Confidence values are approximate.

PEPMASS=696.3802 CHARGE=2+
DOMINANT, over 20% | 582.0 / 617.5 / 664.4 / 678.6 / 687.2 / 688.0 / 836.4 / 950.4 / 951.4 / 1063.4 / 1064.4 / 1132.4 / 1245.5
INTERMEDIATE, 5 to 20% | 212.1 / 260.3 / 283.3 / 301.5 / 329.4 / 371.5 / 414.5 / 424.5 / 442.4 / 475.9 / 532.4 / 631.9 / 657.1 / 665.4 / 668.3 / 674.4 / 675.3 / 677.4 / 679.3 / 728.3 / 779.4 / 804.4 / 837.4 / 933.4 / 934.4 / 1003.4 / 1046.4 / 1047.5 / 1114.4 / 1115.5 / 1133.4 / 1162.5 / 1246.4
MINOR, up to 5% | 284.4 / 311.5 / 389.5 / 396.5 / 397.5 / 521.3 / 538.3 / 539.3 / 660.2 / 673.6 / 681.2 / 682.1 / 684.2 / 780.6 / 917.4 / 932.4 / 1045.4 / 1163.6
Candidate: GTAVINGDFKEIK
Reliability: confident
Modifications: none
Theoretical neutral mass: 1390.7456 Da
Intensity explained: 77%
Bond coverage: 10 of 12
Order taken from the database: G1-T2, F9-K10
Peak annotations:
ion	m/z
y2	260.3
y5	664.4
y6	779.4
y7	836.4
y8	950.4
y9	1063.4
y9²⁺	532.4
y10	1162.5
y10²⁺	582.0
y11²⁺	617.5
b4	329.4
b5	442.4
b8	728.3
b10	1003.4
b11	1132.4
b12	1245.5
y8-H2O	932.4
y8-NH3	933.4
y9-H2O	1045.4
y9-NH3	1046.4
b3-H2O	212.1
b6-H2O	538.3
b6-NH3	539.3
b11-H2O	1114.4
p-H2O²⁺	687.2
y5 M+1	665.4
y6 M+1	780.6
y7 M+1	837.4
y8-NH3 M+1	934.4
y8 M+1	951.4
y9-NH3 M+1	1047.5
y9 M+1	1064.4
b11 M+1	1133.4
y10 M+1	1163.6
b12 M+1	1246.4

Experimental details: Biological source: Bemisia tabaci. Sample conditions: material: whole adult insects; medium: cotton seedlings. The proteins were cleaved with trypsin. The instrument was LTQ Orbitrap Velos. MS2 resolution: low (0.5 m/z tolerance).